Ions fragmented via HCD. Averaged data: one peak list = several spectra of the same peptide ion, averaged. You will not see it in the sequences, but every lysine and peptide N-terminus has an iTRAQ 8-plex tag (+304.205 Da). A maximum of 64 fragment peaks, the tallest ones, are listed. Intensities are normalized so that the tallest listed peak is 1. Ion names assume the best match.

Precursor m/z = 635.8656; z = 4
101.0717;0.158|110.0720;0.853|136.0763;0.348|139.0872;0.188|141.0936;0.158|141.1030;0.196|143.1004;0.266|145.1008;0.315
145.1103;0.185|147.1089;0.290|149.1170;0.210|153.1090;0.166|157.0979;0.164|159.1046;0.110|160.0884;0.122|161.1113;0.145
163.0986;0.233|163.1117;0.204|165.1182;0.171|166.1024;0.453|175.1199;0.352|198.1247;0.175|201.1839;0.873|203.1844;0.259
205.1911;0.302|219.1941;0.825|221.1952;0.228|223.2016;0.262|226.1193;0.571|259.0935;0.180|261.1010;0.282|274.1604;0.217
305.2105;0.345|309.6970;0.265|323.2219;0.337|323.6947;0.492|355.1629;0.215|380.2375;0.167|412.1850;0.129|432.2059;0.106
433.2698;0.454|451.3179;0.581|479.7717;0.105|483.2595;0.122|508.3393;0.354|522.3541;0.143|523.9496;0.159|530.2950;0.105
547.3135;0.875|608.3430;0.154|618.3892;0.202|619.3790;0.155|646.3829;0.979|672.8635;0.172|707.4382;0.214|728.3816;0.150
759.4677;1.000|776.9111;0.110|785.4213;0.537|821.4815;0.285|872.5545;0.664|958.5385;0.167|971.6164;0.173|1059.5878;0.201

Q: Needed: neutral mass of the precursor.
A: First m/z − 1.00728, then × 4: 2539.433 Da.

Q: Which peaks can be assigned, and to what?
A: [(451.3179, "y1"), (508.3393, "y2"), (707.4382, "y4"), (821.4815, "y5"), (958.5385, "y6"), (479.7717, "y6++"), (1059.5878, "y7"), (530.2950, "y7++"), (608.3430, "y9++"), (672.8635, "y10++"), (785.4213, "y12++"), (523.9496, "y12+++"), (433.2698, "b1"), (547.3135, "b2"), (646.3829, "b3"), (759.4677, "b4"), (872.5545, "b5"), (971.6164, "b6"), (619.3790, "y3-NH3"), (728.3816, "y11-NH3++"), (776.9111, "y12-NH3++"), (618.3892, "a3"), (157.0979, "internal GV"), (198.1247, "internal PQ-CO"), (226.1193, "internal PQ"), (355.1629, "internal PQE"), (412.1850, "internal PQEG"), (101.0717, "Q immonium"), (110.0720, "H immonium"), (305.2105, "whole tag")]

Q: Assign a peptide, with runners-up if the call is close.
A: QNVLLVPQEGVTHNAQGK [very strong, 99%]